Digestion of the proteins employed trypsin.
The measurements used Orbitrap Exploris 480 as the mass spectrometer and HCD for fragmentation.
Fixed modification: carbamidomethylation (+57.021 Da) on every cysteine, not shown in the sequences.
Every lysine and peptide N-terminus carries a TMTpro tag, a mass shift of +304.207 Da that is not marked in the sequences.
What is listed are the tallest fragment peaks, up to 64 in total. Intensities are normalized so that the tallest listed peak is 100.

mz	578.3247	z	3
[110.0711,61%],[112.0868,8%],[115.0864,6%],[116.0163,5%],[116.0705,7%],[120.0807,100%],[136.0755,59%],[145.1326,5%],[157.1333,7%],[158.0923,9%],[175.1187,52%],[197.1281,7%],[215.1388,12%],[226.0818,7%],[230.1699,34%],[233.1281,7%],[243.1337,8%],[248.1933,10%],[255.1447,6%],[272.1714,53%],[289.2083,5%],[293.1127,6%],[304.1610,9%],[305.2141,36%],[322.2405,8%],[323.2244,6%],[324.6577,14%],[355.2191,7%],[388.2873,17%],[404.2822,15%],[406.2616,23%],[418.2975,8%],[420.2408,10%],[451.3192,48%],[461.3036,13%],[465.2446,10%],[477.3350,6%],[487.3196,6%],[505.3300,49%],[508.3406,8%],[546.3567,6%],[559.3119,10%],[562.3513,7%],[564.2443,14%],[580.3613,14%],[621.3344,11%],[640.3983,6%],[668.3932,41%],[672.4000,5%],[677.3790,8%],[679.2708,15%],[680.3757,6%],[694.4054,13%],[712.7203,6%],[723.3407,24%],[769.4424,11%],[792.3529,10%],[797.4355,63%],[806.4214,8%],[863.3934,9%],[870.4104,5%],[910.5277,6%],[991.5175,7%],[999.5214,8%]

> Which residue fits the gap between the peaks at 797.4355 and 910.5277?
The step is 113.0922; leucine or isoleucine (L/I) has residue mass 113.0841 and matches it.

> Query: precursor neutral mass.
Applying (m/z − 1.00728) × 3 yields 1731.952 Da.

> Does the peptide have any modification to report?
None to report.

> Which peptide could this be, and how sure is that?
TVYELENEK
Certainty: 0.99

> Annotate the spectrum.
136.0755: imm. Y, 305.2141: intact tag, 406.2616: b1, 451.3192: y1, 477.3350: a2, 487.3196: b2-H2O, 505.3300: b2, 562.3513: y2-H2O, 580.3613: y2, 640.3983: a3, 668.3932: b3, 677.3790: y3-NH3, 694.4054: y3, 769.4424: a4, 797.4355: b4, 806.4214: y4-NH3, 910.5277: b5